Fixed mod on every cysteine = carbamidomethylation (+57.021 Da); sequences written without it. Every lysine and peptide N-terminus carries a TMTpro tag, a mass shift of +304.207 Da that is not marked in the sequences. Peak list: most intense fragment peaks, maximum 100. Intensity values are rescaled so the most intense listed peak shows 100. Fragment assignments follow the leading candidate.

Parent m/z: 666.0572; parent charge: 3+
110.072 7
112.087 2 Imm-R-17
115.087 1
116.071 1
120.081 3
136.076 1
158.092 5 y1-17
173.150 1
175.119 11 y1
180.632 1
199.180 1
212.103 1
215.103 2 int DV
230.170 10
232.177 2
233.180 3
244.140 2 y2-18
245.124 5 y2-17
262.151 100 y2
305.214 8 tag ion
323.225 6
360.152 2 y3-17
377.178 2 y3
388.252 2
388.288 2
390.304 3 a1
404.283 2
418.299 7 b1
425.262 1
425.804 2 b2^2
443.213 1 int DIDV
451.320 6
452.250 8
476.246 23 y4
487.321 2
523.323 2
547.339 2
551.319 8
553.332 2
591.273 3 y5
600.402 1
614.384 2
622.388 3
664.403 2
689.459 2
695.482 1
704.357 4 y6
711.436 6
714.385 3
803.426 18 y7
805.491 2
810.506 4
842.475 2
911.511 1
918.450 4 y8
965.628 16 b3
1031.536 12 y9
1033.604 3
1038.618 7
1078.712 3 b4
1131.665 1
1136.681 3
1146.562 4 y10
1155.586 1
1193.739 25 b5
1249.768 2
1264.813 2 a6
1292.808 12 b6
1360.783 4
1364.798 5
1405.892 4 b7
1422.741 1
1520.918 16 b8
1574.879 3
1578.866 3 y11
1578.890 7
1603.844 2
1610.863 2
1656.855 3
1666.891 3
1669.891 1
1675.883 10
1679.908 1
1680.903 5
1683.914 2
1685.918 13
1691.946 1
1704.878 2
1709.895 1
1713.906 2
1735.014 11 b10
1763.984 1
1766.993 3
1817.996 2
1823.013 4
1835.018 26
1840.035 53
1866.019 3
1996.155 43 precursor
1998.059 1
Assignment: LKDIDVIDVDSR
Confidence: 99%
Modifications: only the fixed ones
Formula: C75[13C]14H152N18[15N]4O28
Error: +0.0 ppm
Backbone bonds with an ion: 11 of 11
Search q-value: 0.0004
From protein: Vacuolar protein sorting-associated protein 13C (VPS13C, A0A9F5N3C1)
Location: 628-639

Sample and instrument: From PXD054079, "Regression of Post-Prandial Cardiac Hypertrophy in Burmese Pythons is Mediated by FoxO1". Taxon: Python bivittatus. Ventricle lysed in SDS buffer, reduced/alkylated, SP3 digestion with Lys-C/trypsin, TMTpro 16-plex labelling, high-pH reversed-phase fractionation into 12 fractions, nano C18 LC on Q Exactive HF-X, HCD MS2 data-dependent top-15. Enzyme: trypsin. The instrument used was Q Exactive HF-X. Fragment m/z values are singly charged equivalents where a charge could be assigned, and as recorded otherwise.